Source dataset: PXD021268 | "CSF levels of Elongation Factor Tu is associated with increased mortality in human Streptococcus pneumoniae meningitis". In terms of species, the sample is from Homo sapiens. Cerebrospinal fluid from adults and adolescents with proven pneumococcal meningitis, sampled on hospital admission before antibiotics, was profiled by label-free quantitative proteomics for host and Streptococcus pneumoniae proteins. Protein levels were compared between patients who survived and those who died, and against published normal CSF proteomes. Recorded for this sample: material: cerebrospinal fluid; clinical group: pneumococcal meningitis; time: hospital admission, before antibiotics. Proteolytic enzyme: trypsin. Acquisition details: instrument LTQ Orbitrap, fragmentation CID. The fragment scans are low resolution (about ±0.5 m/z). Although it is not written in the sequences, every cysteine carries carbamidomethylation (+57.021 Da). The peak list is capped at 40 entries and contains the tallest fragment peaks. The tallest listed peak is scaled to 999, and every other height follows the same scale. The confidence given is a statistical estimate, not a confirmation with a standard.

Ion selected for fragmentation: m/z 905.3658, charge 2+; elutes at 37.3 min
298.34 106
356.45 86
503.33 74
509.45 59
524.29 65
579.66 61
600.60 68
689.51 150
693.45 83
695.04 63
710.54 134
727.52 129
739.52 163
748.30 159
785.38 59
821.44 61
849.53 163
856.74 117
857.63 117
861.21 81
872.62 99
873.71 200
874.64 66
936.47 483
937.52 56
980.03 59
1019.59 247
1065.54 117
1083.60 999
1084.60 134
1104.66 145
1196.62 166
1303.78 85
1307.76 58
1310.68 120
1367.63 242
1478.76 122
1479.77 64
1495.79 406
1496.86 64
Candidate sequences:
1) WQQGNIFSCSVM(+15.99)HEA 99%
Modifications: oxidation on M12
Chemical formula: C77H112N22O25S2
Calculated mass: 1808.7610 Da
Error: -24.3 ppm
Matched intensity: 74%
Precursor neutral mass: 1808.717 Da
Explained peaks: {"b2-NH3": 298.34, "y3": 356.45, "y4": 503.33, "y6": 689.51, "b6-NH3": 710.54, "b6": 727.52, "y13-H2O^2+": 739.52, "y7": 849.53, "b7-NH3": 857.63, "b14^2+": 861.21, "y8": 936.47, "y8 isotope": 937.52, "y9-H2O": 1065.54, "y9": 1083.60, "y9 isotope": 1084.60, "b9-NH3": 1104.66, "y10": 1196.62, "b11": 1307.76, "y11": 1310.68, "y12": 1367.63, "y13-NH3": 1478.76, "y13-NH3 isotope": 1479.77, "y13": 1495.79, "y13 isotope": 1496.86}